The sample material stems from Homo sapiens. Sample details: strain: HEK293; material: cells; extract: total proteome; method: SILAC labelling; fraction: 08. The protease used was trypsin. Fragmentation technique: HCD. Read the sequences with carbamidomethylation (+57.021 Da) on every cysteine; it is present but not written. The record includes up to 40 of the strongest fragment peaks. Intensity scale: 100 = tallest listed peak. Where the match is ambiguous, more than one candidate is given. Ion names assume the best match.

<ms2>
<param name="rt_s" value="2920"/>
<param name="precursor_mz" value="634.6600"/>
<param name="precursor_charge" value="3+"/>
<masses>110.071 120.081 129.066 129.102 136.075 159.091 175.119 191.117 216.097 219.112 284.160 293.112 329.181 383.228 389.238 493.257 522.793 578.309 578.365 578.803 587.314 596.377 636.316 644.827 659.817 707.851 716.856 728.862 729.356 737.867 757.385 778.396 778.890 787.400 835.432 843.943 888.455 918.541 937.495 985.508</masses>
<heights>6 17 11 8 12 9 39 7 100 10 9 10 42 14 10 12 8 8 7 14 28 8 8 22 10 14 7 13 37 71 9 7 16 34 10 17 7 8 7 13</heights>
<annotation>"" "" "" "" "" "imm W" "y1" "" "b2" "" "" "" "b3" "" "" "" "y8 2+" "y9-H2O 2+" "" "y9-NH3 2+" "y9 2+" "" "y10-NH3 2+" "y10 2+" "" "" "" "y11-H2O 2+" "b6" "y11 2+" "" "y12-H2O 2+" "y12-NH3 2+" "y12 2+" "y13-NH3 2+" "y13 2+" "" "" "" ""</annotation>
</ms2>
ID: TNLVWDEVSGQWRRR
Confidence in the match: 0.99
Intensity explained: 69% | Bond coverage: 7 of 14 | Source protein: Ribosome biogenesis regulatory protein homolog (RRS1, Q15050) | Residues: 129-143 | Order not shown by the fragments: T1-N2, V8-R14